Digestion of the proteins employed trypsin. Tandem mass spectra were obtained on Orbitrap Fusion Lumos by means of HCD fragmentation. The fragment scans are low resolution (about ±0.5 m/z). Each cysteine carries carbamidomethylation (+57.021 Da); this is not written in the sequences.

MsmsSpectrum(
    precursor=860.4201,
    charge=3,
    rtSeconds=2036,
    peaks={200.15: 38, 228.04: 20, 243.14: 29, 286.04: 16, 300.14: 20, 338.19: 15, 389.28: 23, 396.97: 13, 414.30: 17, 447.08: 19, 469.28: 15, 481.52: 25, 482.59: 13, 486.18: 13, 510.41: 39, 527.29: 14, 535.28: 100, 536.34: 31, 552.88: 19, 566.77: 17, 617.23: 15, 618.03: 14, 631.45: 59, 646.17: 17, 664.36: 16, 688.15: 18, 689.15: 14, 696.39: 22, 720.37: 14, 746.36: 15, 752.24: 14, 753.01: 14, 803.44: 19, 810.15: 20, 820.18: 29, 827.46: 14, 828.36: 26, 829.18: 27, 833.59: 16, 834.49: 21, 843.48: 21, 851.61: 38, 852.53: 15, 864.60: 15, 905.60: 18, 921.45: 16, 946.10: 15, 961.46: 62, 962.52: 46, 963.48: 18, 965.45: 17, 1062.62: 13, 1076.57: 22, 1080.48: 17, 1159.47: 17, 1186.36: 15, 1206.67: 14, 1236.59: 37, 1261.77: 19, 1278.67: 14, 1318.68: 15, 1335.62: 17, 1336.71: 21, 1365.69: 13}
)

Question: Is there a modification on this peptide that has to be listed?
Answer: No reportable modification.

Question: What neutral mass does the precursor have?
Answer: 2578.238 Da, which is the difference m/z − 1.00728 multiplied by 3.

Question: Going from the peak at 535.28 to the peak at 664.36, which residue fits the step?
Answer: The gap equals 129.08 and corresponds to glutamate (E), which has a residue mass of 129.04.

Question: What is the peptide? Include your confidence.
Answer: NILHMSHEGLELEDPSLEPQYK, 99%

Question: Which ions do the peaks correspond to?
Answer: {"200.15": "a(2)", "228.04": "b(2)", "389.28": "y(6)^2", "510.41": "b(9)^2", "535.28": "y(4)", "536.34": "y(4) isotope", "631.45": "b(11)^2", "664.36": "y(5)", "688.15": "b(12)^2", "696.39": "b(6)", "752.24": "b(13)^2", "810.15": "b(14)^2", "864.60": "y(7)", "961.46": "y(8)", "1062.62": "b(19)-H2O^2", "1076.57": "y(9)", "1318.68": "y(11)"}

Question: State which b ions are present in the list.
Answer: b2, b6, b9, b11, b12, b13 and b14.